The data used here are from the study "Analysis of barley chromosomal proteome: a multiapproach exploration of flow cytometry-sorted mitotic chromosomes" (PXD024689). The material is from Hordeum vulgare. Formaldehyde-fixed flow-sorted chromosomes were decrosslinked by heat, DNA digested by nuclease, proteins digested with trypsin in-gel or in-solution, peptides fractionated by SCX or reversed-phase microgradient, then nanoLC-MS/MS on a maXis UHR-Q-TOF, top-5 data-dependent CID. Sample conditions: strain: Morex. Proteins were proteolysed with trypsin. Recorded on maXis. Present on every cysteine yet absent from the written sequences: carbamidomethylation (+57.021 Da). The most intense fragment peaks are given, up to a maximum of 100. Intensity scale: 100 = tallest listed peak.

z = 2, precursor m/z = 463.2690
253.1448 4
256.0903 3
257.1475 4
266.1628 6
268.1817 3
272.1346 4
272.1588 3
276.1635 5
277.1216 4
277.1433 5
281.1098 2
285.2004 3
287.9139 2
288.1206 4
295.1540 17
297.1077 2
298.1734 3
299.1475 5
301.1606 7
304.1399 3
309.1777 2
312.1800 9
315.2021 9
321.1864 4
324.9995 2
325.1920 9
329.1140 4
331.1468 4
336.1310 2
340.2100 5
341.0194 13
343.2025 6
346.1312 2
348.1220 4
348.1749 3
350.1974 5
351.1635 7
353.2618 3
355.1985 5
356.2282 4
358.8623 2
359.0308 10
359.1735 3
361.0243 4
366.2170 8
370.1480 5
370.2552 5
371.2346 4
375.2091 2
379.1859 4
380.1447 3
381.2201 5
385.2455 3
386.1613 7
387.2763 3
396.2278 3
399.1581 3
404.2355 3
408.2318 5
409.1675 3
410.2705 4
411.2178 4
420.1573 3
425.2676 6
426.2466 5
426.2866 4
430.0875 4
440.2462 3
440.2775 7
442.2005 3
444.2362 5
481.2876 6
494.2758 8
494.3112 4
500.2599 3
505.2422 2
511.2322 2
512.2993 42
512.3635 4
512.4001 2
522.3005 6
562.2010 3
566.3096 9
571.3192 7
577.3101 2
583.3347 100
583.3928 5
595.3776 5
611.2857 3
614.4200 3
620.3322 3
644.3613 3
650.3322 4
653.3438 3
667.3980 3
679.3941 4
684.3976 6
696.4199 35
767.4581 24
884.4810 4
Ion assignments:
312.1800,y2
425.2676,y3
512.2993,y4
583.3347,y5
696.4199,y6
767.4581,y7
343.2025,b4
295.1540,y2-NH3
566.3096,y5-NH3
679.3941,y6-NH3
325.1920,b4-H2O
396.2278,b5-H2O
385.2455,int(LASI)
Possible peptides:
1. SAALASIHR (99%)
Formula: C39H68N14O12; Calculated mass: 924.5141 Da; Cleavages seen: 6 of 8; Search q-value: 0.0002; Neutral mass: 924.523 Da